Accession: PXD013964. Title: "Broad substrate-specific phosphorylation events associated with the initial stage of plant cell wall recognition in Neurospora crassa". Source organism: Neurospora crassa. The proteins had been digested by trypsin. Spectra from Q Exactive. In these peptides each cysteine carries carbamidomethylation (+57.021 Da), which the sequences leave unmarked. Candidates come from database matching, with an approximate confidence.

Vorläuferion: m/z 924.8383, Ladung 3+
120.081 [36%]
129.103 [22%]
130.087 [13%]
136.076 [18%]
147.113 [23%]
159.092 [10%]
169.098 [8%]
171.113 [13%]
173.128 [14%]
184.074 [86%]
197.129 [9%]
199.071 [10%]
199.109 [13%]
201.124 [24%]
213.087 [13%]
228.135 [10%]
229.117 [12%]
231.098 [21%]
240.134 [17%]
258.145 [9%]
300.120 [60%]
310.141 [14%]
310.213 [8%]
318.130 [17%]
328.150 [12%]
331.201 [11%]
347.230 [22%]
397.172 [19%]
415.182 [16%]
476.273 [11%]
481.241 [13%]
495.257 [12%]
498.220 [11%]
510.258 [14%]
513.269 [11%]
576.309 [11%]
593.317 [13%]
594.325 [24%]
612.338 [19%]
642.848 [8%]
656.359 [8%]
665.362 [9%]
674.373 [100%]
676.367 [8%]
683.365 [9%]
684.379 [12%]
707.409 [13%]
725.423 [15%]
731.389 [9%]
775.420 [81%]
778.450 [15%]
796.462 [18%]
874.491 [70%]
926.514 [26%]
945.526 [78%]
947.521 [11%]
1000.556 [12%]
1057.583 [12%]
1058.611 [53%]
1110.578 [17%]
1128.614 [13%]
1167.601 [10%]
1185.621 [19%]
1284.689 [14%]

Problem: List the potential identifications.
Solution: LSGPGTVLAGFGAGVTESLLAVTPTESIK
Certainty: 0.99

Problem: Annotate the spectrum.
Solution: 674.373: y6+, 775.420: y7+, 945.526: y9+, 874.491: y8+, 300.120: internal-TES-H2O, 1058.611: y10+, 120.081: Imm-F, 201.124: b2+, 594.325: b7-H2O+, 147.113: y1+, 129.103: y1-H2O+, 347.230: y3+, 231.098: internal-TE, 1185.621: b14+, 612.338: b7+, 796.462: b9+, 318.130: internal-TES, 240.134: b3-H2O+, 415.182: internal-PTES, 778.450: b9-H2O+, 725.423: b8+, 1284.689: b15+, 310.141: internal-PTE-H2O, 173.128: a2+, 171.113: internal-AV, 213.087: internal-TE-H2O, 707.409: b8-H2O+, 130.087: y1-NH3+, 199.109: internal-TP, 1128.614: b13+, 328.150: internal-PTE, 1057.583: b12+, 1000.556: b11+, 495.257: b6-H2O+, 476.273: y4+, 513.269: b6+, 228.135: internal-AGV, 258.145: b3+, 656.359: y6-H2O+

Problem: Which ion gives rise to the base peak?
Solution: At m/z 674.373 the ion is y6+, which denotes the last 6 residues (PTESIK), charge 1+.

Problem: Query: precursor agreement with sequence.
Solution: Theoretical m/z 924.8392; mass error -0.9 ppm.

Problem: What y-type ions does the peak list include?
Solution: y1, y3, y4, y6, y7, y8, y9 and y10.